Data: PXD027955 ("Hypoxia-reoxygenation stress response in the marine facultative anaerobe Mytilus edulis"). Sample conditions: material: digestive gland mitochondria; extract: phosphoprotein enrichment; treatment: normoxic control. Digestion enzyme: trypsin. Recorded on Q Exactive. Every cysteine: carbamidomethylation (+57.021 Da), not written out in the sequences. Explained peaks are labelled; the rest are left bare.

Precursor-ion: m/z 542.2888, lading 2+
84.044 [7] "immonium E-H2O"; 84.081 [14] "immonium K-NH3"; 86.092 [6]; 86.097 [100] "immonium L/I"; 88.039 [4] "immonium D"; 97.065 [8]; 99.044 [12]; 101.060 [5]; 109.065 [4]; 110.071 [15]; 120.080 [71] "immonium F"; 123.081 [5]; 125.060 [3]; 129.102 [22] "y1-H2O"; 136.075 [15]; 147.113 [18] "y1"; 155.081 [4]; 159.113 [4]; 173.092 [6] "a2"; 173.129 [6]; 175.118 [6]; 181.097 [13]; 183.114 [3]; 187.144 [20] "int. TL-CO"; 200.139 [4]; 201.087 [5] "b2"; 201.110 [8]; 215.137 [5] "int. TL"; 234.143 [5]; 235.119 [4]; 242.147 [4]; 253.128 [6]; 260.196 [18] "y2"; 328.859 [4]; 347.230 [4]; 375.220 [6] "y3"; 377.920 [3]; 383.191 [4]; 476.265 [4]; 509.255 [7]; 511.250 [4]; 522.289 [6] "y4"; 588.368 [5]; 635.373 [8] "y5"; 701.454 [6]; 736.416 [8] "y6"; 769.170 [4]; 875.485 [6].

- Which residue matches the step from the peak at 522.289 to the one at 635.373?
  Difference 113.084, in line with leucine or isoleucine (L/I) (residue mass 113.084).

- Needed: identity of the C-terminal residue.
  It is lysine (K).

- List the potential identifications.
  EAFTLFDLK
Match probability: 99%

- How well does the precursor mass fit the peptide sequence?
  The calculated value is m/z 542.2897, and the resulting error is -1.6 ppm.

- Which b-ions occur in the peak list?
  b2.

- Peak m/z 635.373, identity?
  m/z 635.373 is assigned as y5, that is, the last 5 residues (LFDLK), charge 1+.